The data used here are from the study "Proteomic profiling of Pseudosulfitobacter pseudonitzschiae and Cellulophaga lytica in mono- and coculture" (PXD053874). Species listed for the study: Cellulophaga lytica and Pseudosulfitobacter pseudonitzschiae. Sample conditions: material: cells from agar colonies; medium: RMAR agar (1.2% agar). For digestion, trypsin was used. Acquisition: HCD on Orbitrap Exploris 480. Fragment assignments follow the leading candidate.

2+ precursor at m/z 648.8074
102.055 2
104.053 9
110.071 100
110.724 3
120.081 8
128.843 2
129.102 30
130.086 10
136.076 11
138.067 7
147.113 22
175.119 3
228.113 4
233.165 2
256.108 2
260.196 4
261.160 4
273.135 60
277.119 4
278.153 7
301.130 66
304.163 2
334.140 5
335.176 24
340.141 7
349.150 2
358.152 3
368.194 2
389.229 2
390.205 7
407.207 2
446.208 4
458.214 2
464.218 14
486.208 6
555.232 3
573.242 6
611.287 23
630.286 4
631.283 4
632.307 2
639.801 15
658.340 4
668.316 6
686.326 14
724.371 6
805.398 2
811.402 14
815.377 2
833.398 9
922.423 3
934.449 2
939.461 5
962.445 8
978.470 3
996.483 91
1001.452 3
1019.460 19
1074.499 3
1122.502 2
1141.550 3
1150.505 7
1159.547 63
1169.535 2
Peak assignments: 102.06 = imm(E); 104.05 = imm(M); 110.07 = imm(H); 120.08 = imm(F); 129.10 = y1-H2O; 130.09 = y1-NH3; 136.08 = imm(Y); 147.11 = y1; 233.17 = internal-IF-CO; 261.16 = internal-IF; 273.14 = a2; 277.12 = internal-FE; 278.15 = y2; 301.13 = b2; 334.14 = internal-FEG; 335.18 = y3; 340.14 = b3-H2O; 349.15 = internal-YGQ; 358.15 = b3; 390.21 = internal-IFE; 446.21 = y4-H2O; 458.21 = a4; 464.22 = y4; 486.21 = b4; 555.23 = b5-H2O; 573.24 = b5; 611.29 = y5; 639.80 = precursor-H2O^2; 668.32 = b6-H2O; 686.33 = b6; 724.37 = y6; 805.40 = a7; 811.40 = y7; 815.38 = b7-H2O; 833.40 = b7; 934.45 = a8; 939.46 = y8; 962.45 = b8; 978.47 = y9-H2O; 996.48 = y9; 1001.45 = b9-H2O; 1019.46 = b9; 1122.50 = a10; 1150.51 = b10; 1159.55 = y10
Top hit: HYGQSIFEGMK
Estimated confidence: 99%
Mods: none; Molecular formula: C58H85N15O17S; Matched intensity: 92%; Species: Cellulophaga lytica